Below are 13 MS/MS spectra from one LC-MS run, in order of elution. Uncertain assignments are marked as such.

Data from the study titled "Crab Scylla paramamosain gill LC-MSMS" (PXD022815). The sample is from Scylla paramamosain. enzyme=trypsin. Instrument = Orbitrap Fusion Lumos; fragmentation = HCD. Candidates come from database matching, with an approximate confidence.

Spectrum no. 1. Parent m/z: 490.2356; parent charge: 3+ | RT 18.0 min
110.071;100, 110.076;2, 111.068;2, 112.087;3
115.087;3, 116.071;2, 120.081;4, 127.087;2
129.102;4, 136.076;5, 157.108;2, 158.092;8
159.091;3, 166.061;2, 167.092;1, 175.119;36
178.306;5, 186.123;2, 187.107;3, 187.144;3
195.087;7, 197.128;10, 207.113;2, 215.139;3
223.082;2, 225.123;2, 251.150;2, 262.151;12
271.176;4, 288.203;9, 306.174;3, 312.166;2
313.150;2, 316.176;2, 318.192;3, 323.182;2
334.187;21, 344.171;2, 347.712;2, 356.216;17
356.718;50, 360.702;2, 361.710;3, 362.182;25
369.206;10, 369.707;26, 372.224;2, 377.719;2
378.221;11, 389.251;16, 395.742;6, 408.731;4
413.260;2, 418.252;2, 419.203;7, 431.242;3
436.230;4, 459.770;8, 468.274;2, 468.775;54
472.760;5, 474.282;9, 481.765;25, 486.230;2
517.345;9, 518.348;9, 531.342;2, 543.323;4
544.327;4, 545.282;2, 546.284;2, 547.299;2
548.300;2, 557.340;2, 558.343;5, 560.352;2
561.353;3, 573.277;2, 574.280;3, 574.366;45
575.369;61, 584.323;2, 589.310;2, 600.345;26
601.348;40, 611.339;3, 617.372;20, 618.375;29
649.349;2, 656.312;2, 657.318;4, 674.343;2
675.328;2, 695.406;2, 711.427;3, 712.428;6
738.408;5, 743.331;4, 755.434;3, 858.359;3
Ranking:
1. DVRDQEDHWIR - 85%
Marked peaks: 175.119 y1; 288.203 y2; 474.282 y3; 611.339 y4; 306.174 y4++; 486.230 b4; 743.331 b6; 858.359 b7; 157.108 y1-H2O; 158.092 y1-NH3; 271.176 y2-NH3; 419.203 y6-H2O++; 187.107 a2; 110.071 H immonium; 112.087 R-NH3 immonium; 159.091 W immonium

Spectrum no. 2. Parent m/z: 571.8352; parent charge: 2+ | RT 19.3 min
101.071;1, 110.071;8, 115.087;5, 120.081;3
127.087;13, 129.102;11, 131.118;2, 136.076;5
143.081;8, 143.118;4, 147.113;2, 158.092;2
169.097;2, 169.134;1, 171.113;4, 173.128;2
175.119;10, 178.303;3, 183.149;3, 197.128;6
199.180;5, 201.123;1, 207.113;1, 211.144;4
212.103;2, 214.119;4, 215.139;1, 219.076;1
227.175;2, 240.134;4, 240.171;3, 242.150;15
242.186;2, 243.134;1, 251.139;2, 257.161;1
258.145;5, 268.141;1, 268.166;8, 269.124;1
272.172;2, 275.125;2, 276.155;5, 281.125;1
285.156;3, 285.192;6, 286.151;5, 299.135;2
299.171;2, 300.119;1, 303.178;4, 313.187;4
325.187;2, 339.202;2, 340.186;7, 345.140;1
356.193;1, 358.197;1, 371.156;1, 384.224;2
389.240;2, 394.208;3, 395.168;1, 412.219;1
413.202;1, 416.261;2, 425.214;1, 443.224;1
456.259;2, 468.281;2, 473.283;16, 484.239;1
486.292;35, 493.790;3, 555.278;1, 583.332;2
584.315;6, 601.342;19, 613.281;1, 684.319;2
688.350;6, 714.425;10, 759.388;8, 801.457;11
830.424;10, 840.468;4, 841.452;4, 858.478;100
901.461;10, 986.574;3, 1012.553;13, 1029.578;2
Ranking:
1. LK(carb)GSIQGIQR - 75%
2. (carb)-LKGSIQGIQR - 10%
Marked peaks for the first candidate: 175.119 y1; 303.178 y2; 416.261 y3; 473.283 y4; 601.342 y5; 714.425 y6; 801.457 y7; 858.478 y8; 1029.578 y9; 285.192 b2; 158.092 y1-NH3; 286.151 y2-NH3; 456.259 y4-NH3; 584.315 y5-NH3; 840.468 y8-H2O; 841.452 y8-NH3; 1012.553 y9-NH3; 268.166 b2-NH3; 325.187 b3-NH3; 412.219 b4-NH3; 143.118 GI-CO internal; 171.113 GI internal; 173.128 SI-CO internal; 201.123 SI internal; 240.134 GSI-H2O internal; 242.150 IQ internal; 258.145 GSI internal; 299.171 IQG internal; 101.071 Q immonium

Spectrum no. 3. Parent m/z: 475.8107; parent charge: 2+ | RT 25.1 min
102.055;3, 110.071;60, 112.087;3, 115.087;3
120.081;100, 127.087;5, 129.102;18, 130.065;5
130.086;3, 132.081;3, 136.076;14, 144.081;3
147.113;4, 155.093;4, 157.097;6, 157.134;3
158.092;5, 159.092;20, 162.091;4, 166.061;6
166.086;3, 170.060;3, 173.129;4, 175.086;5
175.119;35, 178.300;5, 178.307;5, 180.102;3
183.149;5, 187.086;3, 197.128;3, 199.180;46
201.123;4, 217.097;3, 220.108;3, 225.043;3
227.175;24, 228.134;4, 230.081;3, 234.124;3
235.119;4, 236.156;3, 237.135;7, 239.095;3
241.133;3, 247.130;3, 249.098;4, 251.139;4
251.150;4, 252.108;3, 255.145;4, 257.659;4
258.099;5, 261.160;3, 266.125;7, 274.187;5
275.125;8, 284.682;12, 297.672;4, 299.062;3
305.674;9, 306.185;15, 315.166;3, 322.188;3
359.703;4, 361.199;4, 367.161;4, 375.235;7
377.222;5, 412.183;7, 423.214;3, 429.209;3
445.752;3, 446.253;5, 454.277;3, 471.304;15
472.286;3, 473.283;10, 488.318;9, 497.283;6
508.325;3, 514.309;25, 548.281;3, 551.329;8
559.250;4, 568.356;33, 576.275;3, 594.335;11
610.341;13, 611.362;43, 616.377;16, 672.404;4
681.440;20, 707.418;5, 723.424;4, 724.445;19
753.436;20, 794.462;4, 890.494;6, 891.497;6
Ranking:
1. IILPPK(carb)AR - 90%
Marked peaks: 175.119 y1; 514.309 y4; 257.659 y4++; 611.362 y5; 306.185 y5++; 724.445 y6; 227.175 b2; 158.092 y1-NH3; 497.283 y4-NH3; 594.335 y5-NH3; 297.672 y5-NH3++; 707.418 y6-NH3; 199.180 a2; 112.087 R-NH3 immonium

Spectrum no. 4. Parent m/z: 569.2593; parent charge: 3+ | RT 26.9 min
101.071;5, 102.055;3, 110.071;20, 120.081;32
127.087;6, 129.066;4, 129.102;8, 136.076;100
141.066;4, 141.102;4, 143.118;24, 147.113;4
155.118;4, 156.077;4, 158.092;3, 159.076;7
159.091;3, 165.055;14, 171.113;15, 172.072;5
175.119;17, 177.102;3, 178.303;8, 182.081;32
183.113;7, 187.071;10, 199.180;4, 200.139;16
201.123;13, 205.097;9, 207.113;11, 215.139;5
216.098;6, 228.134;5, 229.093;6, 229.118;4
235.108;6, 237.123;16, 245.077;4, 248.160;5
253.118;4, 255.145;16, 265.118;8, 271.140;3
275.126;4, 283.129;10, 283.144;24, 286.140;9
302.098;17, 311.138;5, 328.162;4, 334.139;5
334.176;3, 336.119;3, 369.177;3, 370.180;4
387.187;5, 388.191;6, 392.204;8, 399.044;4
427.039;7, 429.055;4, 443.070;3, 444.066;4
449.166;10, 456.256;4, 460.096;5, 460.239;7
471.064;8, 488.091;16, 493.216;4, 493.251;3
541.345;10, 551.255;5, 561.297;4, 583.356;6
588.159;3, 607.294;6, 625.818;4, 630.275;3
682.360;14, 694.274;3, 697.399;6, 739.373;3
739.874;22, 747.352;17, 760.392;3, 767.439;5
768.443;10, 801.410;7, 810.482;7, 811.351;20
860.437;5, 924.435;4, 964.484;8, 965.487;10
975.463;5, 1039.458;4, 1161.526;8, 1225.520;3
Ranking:
1. VAYFGEDIGM(ox)NTHHV - 99%
Marked peaks: 255.145 y2; 392.204 y3; 493.251 y4; 607.294 y5; 811.351 y7; 924.435 y8; 1039.458 y9; 1225.520 y11; 171.113 b2; 334.176 b3; 747.352 y7-CH4SO; 860.437 y8-CH4SO; 975.463 y9-CH4SO; 1161.526 y11-CH4SO; 143.118 a2; 286.140 DIG internal; 302.098 GED internal; 334.139 FGE internal; 449.166 FGED internal; 102.055 E immonium; 110.071 H immonium; 120.081 F immonium; 136.076 Y immonium

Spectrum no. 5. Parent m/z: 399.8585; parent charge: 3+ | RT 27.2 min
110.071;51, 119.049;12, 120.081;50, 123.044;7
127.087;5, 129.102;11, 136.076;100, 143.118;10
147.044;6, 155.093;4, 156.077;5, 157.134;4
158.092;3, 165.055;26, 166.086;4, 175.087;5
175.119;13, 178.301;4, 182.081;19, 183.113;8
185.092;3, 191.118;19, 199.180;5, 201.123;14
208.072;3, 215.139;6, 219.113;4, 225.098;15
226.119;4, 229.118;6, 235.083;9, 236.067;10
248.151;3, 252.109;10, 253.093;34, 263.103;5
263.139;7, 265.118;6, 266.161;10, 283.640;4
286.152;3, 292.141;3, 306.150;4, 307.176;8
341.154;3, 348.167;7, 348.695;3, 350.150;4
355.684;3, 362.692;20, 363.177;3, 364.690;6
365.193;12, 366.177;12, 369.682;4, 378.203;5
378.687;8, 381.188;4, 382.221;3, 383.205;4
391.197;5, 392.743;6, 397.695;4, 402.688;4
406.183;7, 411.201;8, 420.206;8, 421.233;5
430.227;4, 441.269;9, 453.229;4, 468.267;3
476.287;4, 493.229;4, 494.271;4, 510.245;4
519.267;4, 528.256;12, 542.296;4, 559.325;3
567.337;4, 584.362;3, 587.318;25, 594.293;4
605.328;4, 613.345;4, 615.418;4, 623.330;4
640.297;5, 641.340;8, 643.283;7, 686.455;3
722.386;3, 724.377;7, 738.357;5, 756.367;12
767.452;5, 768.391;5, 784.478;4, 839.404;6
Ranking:
1. LDHKFDLM(ox)Y - 75%
Marked peaks: 182.081 y1; 229.118 b2; 366.177 b3; 494.271 b4; 641.340 b5; 756.367 b6; 378.687 b6++; 265.118 y2-CH4SO; 378.203 y3-CH4SO; 493.229 y4-CH4SO; 640.297 y5-CH4SO; 768.391 y6-CH4SO; 348.167 b3-H2O; 623.330 b5-H2O; 738.357 b6-H2O; 369.682 b6-H2O++; 201.123 a2; 613.345 a5; 381.188 DHK internal; 391.197 KFD internal; 528.256 DHKF internal; 110.071 H immonium; 120.081 F immonium; 136.076 Y immonium

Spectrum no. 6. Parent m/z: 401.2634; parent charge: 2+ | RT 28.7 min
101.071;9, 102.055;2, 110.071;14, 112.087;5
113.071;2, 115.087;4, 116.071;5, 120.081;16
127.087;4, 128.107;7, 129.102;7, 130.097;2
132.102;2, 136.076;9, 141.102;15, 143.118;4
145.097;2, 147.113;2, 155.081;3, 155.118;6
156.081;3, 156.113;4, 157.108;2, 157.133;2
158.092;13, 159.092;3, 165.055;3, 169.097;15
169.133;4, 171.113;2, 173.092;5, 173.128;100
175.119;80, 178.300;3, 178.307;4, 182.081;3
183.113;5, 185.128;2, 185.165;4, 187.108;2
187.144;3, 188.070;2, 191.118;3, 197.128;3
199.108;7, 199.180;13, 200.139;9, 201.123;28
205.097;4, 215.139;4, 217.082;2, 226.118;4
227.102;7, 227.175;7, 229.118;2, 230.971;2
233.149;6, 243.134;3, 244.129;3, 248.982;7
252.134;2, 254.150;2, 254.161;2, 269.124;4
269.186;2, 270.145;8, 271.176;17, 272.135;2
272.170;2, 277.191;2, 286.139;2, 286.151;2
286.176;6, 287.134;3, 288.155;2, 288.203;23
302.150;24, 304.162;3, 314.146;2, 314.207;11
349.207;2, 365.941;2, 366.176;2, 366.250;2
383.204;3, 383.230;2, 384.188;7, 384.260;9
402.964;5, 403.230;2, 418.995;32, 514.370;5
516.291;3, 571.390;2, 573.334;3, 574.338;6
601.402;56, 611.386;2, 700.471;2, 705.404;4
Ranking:
1. TVSILLR - 95%
Marked peaks: 175.119 y1; 288.203 y2; 514.370 y4; 601.402 y5; 700.471 y6; 201.123 b2; 288.155 b3; 157.108 y1-H2O; 158.092 y1-NH3; 271.176 y2-NH3; 384.260 y3-NH3; 183.113 b2-H2O; 270.145 b3-H2O; 383.230 b4-H2O; 173.128 a2; 169.097 VS-H2O internal; 187.108 VS internal; 199.180 IL-CO internal; 227.175 IL internal; 314.207 SIL internal; 112.087 R-NH3 immonium

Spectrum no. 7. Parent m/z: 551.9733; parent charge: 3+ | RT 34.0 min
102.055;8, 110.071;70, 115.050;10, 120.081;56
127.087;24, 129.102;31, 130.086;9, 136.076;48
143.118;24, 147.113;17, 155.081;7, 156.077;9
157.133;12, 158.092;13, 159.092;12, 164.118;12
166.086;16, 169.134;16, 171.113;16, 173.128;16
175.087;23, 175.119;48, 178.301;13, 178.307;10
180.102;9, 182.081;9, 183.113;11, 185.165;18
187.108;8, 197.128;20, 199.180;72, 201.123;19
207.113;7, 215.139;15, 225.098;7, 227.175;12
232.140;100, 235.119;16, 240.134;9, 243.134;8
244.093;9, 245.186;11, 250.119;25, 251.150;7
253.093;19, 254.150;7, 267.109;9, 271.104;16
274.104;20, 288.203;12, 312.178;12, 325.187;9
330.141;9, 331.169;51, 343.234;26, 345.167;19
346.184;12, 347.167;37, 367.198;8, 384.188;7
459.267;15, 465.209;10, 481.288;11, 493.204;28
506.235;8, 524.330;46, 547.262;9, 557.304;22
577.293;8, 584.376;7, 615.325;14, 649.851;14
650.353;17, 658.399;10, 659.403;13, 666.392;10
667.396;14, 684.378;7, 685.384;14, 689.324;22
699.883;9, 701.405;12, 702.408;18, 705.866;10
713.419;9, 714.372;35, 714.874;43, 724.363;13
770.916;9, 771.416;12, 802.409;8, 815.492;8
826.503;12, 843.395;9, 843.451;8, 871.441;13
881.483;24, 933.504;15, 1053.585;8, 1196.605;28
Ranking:
1. LIENFRPVQPLN(deam)GR - 98%
Marked peaks: 175.119 y1; 232.140 y2; 347.167 y3; 557.304 y5; 881.483 y8; 649.851 y11++; 714.372 y12++; 770.916 y13++; 227.175 b2; 158.092 y1-NH3; 330.141 y3-NH3; 705.866 y12-NH3++; 199.180 a2; 325.187 PVQ internal; 481.288 RPVQ internal; 547.262 ENFR internal; 650.353 PVQPLN(deam) internal; 102.055 E immonium; 120.081 F immonium; 714.874 y12++ M+1; 771.416 y13++ M+1

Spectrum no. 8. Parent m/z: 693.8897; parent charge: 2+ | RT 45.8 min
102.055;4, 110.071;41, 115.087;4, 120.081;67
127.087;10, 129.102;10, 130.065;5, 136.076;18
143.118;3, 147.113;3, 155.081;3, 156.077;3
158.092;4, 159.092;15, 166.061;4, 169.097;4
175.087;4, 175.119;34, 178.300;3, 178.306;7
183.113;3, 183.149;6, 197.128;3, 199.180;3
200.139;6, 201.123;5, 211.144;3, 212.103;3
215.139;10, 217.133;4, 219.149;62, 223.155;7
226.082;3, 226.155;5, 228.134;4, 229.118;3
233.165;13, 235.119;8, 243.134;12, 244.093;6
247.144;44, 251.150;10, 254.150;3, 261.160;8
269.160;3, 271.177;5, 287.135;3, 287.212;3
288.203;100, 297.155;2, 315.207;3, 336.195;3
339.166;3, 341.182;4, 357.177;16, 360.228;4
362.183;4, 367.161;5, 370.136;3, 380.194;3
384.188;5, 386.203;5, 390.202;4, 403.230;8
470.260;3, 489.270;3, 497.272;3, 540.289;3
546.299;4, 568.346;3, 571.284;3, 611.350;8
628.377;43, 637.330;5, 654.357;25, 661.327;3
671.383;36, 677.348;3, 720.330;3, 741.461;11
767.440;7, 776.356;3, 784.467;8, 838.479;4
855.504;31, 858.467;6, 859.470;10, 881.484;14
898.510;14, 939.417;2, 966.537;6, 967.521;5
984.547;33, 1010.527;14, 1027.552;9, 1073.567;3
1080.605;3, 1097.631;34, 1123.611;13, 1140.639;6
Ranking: not identified

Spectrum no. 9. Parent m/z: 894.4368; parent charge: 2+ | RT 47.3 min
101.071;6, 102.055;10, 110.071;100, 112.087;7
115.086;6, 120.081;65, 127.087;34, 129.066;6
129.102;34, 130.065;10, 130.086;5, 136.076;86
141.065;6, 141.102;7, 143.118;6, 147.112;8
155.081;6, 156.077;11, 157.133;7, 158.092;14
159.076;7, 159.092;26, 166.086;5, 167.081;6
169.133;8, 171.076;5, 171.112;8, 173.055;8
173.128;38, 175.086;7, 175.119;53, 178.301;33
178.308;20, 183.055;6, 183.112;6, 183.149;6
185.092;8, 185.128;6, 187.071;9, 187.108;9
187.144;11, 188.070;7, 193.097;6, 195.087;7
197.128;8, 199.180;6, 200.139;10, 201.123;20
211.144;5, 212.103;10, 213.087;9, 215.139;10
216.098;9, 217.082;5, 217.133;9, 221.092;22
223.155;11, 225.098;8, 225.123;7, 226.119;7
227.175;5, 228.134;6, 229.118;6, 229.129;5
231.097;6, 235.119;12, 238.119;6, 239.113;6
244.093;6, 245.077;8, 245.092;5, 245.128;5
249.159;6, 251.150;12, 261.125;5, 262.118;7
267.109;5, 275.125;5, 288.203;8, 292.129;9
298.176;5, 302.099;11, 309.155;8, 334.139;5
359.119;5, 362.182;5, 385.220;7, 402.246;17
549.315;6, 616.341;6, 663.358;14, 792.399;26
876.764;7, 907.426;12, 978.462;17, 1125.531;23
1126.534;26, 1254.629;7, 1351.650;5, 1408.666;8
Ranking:
1. SIYGAK(carb)FADENFNLR - 90%
Marked peaks: 175.119 y1; 288.203 y2; 402.246 y3; 549.315 y4; 792.399 y6; 907.426 y7; 978.462 y8; 201.123 b2; 158.092 y1-NH3; 385.220 y3-NH3; 183.112 b2-H2O; 173.128 a2; 292.129 YGA internal; 334.139 FAD internal; 359.119 DEN internal; 102.055 E immonium; 112.087 R-NH3 immonium; 120.081 F immonium; 136.076 Y immonium

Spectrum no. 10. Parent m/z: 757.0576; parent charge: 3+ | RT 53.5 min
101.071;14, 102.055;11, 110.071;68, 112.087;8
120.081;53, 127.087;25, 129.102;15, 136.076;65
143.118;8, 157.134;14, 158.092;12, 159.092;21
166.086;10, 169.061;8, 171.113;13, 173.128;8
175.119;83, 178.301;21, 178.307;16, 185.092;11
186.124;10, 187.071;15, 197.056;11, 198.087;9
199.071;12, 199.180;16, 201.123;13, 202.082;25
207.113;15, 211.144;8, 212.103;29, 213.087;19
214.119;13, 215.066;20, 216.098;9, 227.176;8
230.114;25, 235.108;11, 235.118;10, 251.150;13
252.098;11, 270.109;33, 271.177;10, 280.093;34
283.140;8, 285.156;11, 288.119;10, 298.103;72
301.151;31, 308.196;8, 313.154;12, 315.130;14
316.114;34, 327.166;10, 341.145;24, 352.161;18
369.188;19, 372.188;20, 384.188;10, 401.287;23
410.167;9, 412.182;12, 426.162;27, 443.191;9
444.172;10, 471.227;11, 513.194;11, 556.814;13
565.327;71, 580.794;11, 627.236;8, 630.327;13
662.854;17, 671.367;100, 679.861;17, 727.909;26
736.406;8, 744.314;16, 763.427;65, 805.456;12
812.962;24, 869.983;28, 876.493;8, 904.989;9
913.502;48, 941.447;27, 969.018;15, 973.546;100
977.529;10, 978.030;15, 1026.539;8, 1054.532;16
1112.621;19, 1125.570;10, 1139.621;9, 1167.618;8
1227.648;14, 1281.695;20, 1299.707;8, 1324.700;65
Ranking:
1. (fo)-DATQSNVAIPDRPAFQELIR - 90%
Marked peaks: 175.119 y1; 401.287 y3; 805.456 y6; 876.493 y7; 973.546 y8; 565.327 y9++; 671.367 y11++; 727.909 y12++; 763.427 y13++; 812.962 y14++; 869.983 y15++; 913.502 y16++; 977.529 y17++; 215.066 b2; 316.114 b3; 444.172 b4; 744.314 b7; 158.092 y1-NH3; 271.177 y2-NH3; 1112.621 y9-NH3; 556.814 y9-NH3++; 1227.648 y10-NH3; 1324.700 y11-NH3; 662.854 y11-NH3++; 904.989 y16-NH3++; 969.018 y17-NH3++; 197.056 b2-H2O; 298.103 b3-H2O; 426.162 b4-H2O; 513.194 b5-H2O; 627.236 b6-H2O; 187.071 a2; 288.119 a3; 143.118 VA-CO internal; 171.113 VA internal; 185.092 PD-CO internal; 186.124 NV-CO internal; 198.087 QS-H2O internal; 199.180 LI-CO internal; 202.082 SN internal; 211.144 IP internal; 212.103 TQ-H2O internal; 213.087 PD internal; 214.119 NV internal; 216.098 QS internal; 227.176 LI internal; 230.114 TQ internal; 283.140 ATQ-H2O internal; 285.156 NVA internal; 301.151 ATQ internal; 369.188 PDR internal; 372.188 SNVA internal; 101.071 Q immonium; 102.055 E immonium; 112.087 R-NH3 immonium; 120.081 F immonium; 978.030 y17++ M+1

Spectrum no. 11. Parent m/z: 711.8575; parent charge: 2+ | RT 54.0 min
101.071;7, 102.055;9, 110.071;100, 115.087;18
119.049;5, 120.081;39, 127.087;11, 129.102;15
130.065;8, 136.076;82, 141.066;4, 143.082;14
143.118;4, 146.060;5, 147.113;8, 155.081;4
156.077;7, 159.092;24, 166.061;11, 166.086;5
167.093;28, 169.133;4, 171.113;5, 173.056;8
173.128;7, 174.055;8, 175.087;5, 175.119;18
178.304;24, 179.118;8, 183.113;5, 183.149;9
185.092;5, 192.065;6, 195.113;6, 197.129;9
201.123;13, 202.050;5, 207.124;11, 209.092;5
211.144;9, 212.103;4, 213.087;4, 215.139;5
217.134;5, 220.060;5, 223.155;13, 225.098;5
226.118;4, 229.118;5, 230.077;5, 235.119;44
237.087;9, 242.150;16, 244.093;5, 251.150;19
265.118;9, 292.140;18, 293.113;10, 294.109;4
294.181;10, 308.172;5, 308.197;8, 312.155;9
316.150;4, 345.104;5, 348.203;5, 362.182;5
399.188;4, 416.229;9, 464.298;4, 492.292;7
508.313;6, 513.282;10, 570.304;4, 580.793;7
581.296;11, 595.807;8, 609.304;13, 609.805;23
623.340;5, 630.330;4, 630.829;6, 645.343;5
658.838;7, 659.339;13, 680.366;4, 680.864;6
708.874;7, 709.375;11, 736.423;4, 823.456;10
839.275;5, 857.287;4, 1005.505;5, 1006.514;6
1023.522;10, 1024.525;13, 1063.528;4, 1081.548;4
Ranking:
1. AAGDGDISLDTLFK - 85%
Marked peaks: 147.113 y1; 294.181 y2; 508.313 y4; 623.340 y5; 736.423 y6; 823.456 y7; 143.082 b2; 129.102 y1-H2O; 115.087 a2; 120.081 F immonium

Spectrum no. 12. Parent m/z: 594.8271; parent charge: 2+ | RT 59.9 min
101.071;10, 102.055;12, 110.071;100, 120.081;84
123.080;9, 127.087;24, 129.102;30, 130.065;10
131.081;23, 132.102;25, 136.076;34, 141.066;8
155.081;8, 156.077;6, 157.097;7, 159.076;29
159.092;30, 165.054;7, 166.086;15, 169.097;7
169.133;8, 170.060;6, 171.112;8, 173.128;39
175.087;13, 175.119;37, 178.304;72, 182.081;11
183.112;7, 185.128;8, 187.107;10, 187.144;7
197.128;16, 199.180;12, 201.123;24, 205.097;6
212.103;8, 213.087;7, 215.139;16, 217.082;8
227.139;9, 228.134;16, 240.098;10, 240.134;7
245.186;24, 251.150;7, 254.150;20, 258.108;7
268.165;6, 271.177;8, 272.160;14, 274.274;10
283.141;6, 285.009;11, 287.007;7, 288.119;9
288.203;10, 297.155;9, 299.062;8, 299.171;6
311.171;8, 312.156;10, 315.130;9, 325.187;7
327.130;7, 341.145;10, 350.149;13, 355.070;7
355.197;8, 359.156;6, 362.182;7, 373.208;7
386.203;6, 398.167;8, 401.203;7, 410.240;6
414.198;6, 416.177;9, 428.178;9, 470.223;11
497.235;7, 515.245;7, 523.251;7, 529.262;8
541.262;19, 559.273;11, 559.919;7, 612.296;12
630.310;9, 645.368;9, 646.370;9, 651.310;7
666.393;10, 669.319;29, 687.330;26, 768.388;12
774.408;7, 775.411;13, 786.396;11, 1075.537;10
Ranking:
1. SALTDAAGVASLL - 99%
Marked peaks: 132.102 y1; 245.186 y2; 159.076 b2; 272.160 b3; 373.208 b4; 559.273 b6; 630.310 b7; 687.330 b8; 786.396 b9; 141.066 b2-H2O; 254.150 b3-H2O; 355.197 b4-H2O; 470.223 b5-H2O; 541.262 b6-H2O; 612.296 b7-H2O; 669.319 b8-H2O; 768.388 b9-H2O; 131.081 a2; 228.134 AGV internal; 258.108 DAA internal; 288.119 TDA internal; 299.171 AAGV internal; 315.130 DAAG internal; 359.156 TDAA internal; 401.203 ALTD internal

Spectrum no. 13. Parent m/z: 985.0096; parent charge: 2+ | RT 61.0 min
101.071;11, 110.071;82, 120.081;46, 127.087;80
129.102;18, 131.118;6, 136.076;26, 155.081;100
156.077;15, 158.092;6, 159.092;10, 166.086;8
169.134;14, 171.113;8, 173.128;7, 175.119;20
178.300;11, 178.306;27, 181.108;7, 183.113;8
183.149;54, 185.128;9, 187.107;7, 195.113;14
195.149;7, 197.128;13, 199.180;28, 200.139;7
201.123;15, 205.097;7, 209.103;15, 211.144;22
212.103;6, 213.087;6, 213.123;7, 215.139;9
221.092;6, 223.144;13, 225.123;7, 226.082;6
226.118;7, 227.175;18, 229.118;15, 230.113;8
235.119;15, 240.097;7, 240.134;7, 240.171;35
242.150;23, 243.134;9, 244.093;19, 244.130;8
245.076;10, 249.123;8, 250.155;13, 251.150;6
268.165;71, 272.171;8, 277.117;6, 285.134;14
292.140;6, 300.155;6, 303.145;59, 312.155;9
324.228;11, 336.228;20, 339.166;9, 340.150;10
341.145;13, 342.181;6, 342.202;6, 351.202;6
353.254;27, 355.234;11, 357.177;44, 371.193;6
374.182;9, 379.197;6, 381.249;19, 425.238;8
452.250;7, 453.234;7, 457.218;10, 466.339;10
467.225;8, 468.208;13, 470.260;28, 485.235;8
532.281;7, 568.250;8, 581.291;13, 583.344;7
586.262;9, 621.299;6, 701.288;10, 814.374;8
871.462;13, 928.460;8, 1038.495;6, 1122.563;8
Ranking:
1. GPILLQDIQLLDEM(ox)AHF - 25%
Marked peaks: 166.086 y1; 303.145 y2; 374.182 y3; 155.081 b2; 268.165 b3; 381.249 b4; 285.134 y2-H2O; 457.218 y4-CH4SO; 586.262 y5-CH4SO; 701.288 y6-CH4SO; 814.374 y7-CH4SO; 250.155 b3-H2O; 127.087 a2; 240.171 a3; 353.254 a4; 324.228 PIL internal; 342.202 LLD internal; 355.234 LLQ internal; 357.177 LQD internal; 470.260 LLQD internal; 485.235 QDIQ internal; 101.071 Q immonium; 110.071 H immonium; 120.081 F immonium